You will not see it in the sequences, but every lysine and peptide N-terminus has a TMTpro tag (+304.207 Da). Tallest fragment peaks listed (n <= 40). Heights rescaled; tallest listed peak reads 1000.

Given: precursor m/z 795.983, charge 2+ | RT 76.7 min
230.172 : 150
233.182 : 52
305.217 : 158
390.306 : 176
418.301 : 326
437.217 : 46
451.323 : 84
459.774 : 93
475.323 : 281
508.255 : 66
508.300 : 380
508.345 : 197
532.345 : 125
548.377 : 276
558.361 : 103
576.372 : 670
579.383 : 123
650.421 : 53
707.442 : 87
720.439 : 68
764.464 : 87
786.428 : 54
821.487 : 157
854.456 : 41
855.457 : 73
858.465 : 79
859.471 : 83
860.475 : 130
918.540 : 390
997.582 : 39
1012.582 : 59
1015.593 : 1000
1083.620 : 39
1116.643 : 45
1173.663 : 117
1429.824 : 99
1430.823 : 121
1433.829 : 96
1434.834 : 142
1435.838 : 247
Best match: LGTPPGGGAAGK
Conf.: 0.99
Other contenders: nothing close
Elemental formula: C58[13C]14H121N15[15N]4O20; Calculated mass: 1589.9386 Da; Intensity explained: 75%; Backbone bonds with an ion: 11 of 11; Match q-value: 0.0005; Source protein: Potassium/sodium hyperpolarization-activated cyclic nucleotide-gated channel 1 (Hcn1, O88704); Residues: 37-48; Species: Mus musculus; Neutral mass: 1589.951 Da; Order not fixed by the main ion series: none
Ion assignments:
230.172 : 150 "?"
233.182 : 52 "?"
305.217 : 158 "tag ion"
390.306 : 176 "a(1)"
418.301 : 326 "b(1)"
437.217 : 46 "internal PPGGGA"
451.323 : 84 "y(1)"
459.774 : 93 "y(8)²⁺"
475.323 : 281 "b(2)"
508.255 : 66 "?"
508.300 : 380 "y(9)²⁺"
508.345 : 197 "y(2)"
532.345 : 125 "?"
548.377 : 276 "a(3)"
558.361 : 103 "b(3)-H2O"
576.372 : 670 "b(3)"
579.383 : 123 "y(3)"
650.421 : 53 "y(4)"
707.442 : 87 "y(5)"
720.439 : 68 "?"
764.464 : 87 "y(6)"
786.428 : 54 "?"
821.487 : 157 "y(7)"
854.456 : 41 "?"
855.457 : 73 "?"
858.465 : 79 "?"
859.471 : 83 "?"
860.475 : 130 "?"
918.540 : 390 "y(8)"
997.582 : 39 "?"
1012.582 : 59 "b(9)"
1015.593 : 1000 "y(9)"
1083.620 : 39 "b(10)"
1116.643 : 45 "y(10)"
1173.663 : 117 "y(11)"
1429.824 : 99 "?"
1430.823 : 121 "?"
1433.829 : 96 "?"
1434.834 : 142 "?"
1435.838 : 247 "?"

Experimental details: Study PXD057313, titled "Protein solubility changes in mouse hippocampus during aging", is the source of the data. Organism: Mus musculus. Experimental condition: run type: fraction series; material: hippocampus; fraction: 9. The protein sample was treated with trypsin for digestion. Instrument and fragmentation method: Orbitrap Exploris 480, HCD.